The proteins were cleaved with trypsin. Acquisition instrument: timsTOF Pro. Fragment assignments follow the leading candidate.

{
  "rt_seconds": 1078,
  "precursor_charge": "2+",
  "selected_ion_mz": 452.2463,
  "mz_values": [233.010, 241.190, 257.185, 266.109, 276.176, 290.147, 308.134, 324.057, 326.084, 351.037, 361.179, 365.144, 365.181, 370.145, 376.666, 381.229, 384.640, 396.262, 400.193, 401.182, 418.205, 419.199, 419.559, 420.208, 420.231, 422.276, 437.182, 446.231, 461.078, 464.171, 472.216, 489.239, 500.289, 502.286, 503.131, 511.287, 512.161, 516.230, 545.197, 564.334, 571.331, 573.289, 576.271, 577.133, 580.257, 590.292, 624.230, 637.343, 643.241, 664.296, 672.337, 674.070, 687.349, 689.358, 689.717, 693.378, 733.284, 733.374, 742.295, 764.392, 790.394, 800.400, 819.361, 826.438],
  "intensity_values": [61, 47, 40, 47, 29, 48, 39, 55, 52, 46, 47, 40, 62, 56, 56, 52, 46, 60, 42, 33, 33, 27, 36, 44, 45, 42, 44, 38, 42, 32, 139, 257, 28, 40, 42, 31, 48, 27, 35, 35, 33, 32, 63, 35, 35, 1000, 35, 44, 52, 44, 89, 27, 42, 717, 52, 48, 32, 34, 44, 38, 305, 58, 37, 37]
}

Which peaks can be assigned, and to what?
* 290.147 = y2 +DR
* 418.205 = y3 +Q
* 489.239 = y4 +A
* 590.292 = y5 +T
* 689.358 = y6 +V
* 790.394 = y7 +T
* 400.193 = y3-H2O
* 401.182 = y3-NH3
* 472.216 = y4-NH3
* 672.337 = y6-NH3

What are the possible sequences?
LTVTAQDR
ID confidence: 99%
Runners-up: n/a

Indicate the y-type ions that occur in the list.
y2, y3, y4, y5, y6 and y7.

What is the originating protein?
Multidrug/protein/lipid ABC transporter family, ATP-binding and permease protein (CCNA_03383, A0A0H3CD50), residues 221 to 228.

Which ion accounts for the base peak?
That's y5 at m/z 590.292, in other words the last 5 residues (TAQDR), charge 1+.

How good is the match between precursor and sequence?
The theoretical value, m/z 452.2483, yields a relative error of -4.5 ppm.